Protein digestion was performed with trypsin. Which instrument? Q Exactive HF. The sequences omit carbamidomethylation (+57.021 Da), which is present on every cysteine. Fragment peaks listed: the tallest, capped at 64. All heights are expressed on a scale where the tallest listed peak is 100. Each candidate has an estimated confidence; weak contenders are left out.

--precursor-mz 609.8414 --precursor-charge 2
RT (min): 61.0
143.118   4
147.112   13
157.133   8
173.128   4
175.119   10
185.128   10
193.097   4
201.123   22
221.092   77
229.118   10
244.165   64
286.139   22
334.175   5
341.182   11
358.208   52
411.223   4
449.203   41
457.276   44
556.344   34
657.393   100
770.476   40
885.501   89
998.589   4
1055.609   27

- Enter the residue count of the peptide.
  Residue count: 11.

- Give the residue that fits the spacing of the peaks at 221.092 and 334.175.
  Between the peaks lies a gap of 113.083, matching leucine or isoleucine (L/I), for which the residue mass is 113.084.

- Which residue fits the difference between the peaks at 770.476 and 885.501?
  The two peaks differ by 115.025; this matches aspartate (D), residue mass 115.027.

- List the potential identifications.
  YGLDLTVVNPK
Assignment confidence: very high

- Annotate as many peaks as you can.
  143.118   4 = n/a
147.112   13 = y1+
157.133   8 = n/a
173.128   4 = internal-TV-CO
175.119   10 = n/a
185.128   10 = n/a
193.097   4 = a2+
201.123   22 = internal-TV
221.092   77 = b2+
229.118   10 = internal-LD
244.165   64 = y2+
286.139   22 = internal-GLD
334.175   5 = b3+
341.182   11 = y3-NH3+
358.208   52 = y3+
411.223   4 = n/a
449.203   41 = b4+
457.276   44 = y4+
556.344   34 = y5+
657.393   100 = y6+
770.476   40 = y7+
885.501   89 = y8+
998.589   4 = y9+
1055.609   27 = y10+

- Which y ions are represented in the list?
  y1, y2, y3, y4, y5, y6, y7, y8, y9 and y10.

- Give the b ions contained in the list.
  b2, b3 and b4.

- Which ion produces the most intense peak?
  m/z 657.393 represents y6+, namely the last 6 residues (TVVNPK), charge 1+.

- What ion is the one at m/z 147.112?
  m/z 147.112 is y1+: the last residue (K), charge 1+.